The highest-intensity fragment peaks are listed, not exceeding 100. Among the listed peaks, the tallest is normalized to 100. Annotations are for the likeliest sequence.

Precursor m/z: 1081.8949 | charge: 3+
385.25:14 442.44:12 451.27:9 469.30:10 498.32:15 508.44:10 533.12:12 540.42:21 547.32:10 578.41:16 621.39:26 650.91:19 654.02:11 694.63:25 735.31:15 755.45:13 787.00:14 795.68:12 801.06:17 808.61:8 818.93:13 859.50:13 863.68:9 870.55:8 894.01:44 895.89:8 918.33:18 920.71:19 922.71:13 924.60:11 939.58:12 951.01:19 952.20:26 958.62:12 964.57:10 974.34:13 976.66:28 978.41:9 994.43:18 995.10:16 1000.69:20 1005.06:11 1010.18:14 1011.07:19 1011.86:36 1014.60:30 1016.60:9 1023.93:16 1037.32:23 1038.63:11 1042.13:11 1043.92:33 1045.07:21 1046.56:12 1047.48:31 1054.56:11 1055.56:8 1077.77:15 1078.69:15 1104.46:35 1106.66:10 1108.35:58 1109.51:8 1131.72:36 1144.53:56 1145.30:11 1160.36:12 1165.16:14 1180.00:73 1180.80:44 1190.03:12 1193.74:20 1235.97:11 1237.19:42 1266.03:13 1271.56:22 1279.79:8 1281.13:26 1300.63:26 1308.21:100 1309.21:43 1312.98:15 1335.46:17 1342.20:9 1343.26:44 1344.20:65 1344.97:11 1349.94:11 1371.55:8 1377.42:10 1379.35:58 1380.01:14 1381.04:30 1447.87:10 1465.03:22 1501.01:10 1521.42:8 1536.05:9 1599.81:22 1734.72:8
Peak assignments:
621.39,y_5
894.01,y_17(2+)
1043.92,y_20(2+)
1108.35,y_21(2+)
1144.53,y_22(2+)
1180.00,y_23(2+)
787.00,y_23(3+)
1279.79,y_25(2+)
1308.21,y_26(2+)
1379.35,y_28(2+)
1016.60,y_9-18
1300.63,y_12-17
469.30,b_6-18
755.45,b_10-18
939.58,b_12-18
Putative peptide: SSAAGLAAGSLAAEGKDVVVTAPGERN[Deamidated]AAEVFAR (0.65)
Precursor neutral mass: 3242.663 Da

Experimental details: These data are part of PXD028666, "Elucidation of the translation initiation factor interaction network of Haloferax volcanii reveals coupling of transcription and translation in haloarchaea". The material is from Haloferax volcanii. Sample conditions: material: cytoplasmic extract, nickel affinity eluate; extract: His6-tag co-affinity isolation, tryptic digest. The protein sample was treated with trypsin for digestion. Note that the data were acquired on LTQ Orbitrap Velos with CID fragmentation. The fragment scans are low resolution (about ±0.5 m/z).